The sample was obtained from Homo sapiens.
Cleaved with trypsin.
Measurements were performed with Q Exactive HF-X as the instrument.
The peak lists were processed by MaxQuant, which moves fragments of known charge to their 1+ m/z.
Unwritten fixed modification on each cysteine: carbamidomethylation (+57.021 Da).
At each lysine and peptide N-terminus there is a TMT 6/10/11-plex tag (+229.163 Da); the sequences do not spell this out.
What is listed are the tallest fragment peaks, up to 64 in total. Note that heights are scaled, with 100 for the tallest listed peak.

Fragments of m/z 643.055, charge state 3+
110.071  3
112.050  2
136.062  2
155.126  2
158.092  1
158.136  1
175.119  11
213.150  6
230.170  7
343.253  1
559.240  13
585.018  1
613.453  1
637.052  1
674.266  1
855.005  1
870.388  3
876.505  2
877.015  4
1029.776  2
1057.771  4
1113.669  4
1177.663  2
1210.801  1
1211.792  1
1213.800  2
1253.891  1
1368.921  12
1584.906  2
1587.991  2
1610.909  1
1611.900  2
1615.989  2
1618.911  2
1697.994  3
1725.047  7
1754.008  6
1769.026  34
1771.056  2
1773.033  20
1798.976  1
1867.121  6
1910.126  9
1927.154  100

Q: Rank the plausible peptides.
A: IKKPVDCSHR
Probability correct: 0.99

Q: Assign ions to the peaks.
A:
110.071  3 [immonium H]
112.050  2 [unassigned]
136.062  2 [unassigned]
155.126  2 [unassigned]
158.092  1 [y1-NH3]
158.136  1 [unassigned]
175.119  11 [y1]
213.150  6 [unassigned]
230.170  7 [intact tag]
343.253  1 [b1]
559.240  13 [y4]
585.018  1 [unassigned]
613.453  1 [unassigned]
637.052  1 [precursor-H2O+++]
674.266  1 [y5]
855.005  1 [unassigned]
870.388  3 [y7]
876.505  2 [unassigned]
877.015  4 [b9++]
1029.776  2 [a3]
1057.771  4 [b3]
1113.669  4 [unassigned]
1177.663  2 [unassigned]
1210.801  1 [unassigned]
1211.792  1 [unassigned]
1213.800  2 [unassigned]
1253.891  1 [b5]
1368.921  12 [b6]
1584.906  2 [y9]
1587.991  2 [a8]
1610.909  1 [unassigned]
1611.900  2 [unassigned]
1615.989  2 [b8]
1618.911  2 [unassigned]
1697.994  3 [unassigned]
1725.047  7 [unassigned]
1754.008  6 [unassigned]
1769.026  34 [unassigned]
1771.056  2 [unassigned]
1773.033  20 [unassigned]
1798.976  1 [unassigned]
1867.121  6 [unassigned]
1910.126  9 [unassigned]
1927.154  100 [precursor]

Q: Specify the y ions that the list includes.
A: y1, y4, y5, y7 and y9.

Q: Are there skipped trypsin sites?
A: 1 (after K2).

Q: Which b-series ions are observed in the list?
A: b1, b3, b5, b6, b8 and b9.

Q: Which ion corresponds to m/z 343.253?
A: You are looking at b1 at m/z 343.253, which corresponds to the first residue (I), charge 1+.